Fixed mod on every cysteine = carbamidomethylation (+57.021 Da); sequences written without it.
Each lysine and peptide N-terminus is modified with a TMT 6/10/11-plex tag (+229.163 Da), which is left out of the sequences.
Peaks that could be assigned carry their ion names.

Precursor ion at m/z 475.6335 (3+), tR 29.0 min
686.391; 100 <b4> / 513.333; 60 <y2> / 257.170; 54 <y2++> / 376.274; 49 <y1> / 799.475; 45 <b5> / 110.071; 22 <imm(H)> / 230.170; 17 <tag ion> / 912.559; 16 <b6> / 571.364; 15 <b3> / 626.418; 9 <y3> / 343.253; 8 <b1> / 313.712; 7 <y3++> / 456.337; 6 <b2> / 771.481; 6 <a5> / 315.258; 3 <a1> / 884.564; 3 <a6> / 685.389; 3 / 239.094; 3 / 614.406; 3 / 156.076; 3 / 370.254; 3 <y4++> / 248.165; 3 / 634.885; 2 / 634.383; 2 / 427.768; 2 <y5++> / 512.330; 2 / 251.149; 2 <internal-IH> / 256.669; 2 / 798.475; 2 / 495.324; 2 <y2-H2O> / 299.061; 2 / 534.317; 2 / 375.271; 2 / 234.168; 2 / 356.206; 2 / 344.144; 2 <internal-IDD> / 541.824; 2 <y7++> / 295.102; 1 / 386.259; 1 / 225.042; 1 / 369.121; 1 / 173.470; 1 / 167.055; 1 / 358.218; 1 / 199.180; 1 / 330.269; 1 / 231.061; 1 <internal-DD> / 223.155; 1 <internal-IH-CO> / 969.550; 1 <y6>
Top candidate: IIDDLIHK
Match confidence: confident
Calculated mass: 1423.8804 Da
Bond coverage: 7 of 7
Organism: Chaetomium thermophilum
Observed mass: 1423.879 Da

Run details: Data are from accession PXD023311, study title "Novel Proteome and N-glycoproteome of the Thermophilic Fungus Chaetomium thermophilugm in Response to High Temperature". Biological source: Thermochaetoides thermophila. Experimental condition: strain: CGMCC 3.17990; material: mycelium; medium: CCM medium; time: 3 days growth; temperature: 30, 50 and 55 °C mixed in one TMT set; fraction: 7. Digestion of the proteins employed trypsin. Recorded with HCD fragmentation (instrument: Q Exactive Plus).